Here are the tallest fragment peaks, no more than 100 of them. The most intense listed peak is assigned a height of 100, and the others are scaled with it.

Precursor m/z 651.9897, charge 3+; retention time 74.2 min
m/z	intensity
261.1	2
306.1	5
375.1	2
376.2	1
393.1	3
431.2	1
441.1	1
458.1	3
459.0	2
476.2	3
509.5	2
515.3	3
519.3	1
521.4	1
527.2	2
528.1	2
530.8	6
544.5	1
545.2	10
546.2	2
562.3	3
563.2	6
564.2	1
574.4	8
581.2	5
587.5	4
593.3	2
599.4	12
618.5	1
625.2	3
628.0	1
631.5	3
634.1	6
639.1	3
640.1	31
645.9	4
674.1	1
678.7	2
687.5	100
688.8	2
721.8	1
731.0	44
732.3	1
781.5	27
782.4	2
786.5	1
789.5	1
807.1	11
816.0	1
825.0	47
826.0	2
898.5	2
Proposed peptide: TGFSTSPESPYTHWK(tmt) (99%)
PTMs: a TMT 6/10/11-plex tag on K15 | Theoretical neutral mass: 1952.9471 Da | Explained intensity: 72% | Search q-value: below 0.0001 | Protein match: Protein arginine N-methyltransferase 1 (PRMT1, Q99873) | Taxon: Homo sapiens | Measured neutral mass: 1952.947 Da | Residues the ladder does not order: T1-G2, P7-E8, P10-H13, W14-K15
Ions assigned:
mz,ion
687.5,y9^2
825.0,y12^2
731.0,y10^2
781.5,y11^2
599.4,y13^3
545.2,y2-NH3
574.4,y7^2
563.2,b6-H2O
530.8,y6^2
581.2,b6
306.1,b3
476.2,b5-H2O
393.1,b4
562.3,y2
898.5,y13^2
546.2,y2-NH3 13C
564.2,b6-H2O 13C

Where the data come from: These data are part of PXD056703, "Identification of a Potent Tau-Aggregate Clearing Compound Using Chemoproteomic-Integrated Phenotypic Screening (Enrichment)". This sample is of Homo sapiens origin. Sample details: strain: SH-SY5Y; material: cell lysate; extract: streptavidin enrichment of probe-labelled proteins. The digest was prepared with trypsin. Tandem mass spectra were obtained on Orbitrap Fusion Lumos by means of CID fragmentation. Fragments were measured at unit resolution, so match them within 0.5 m/z.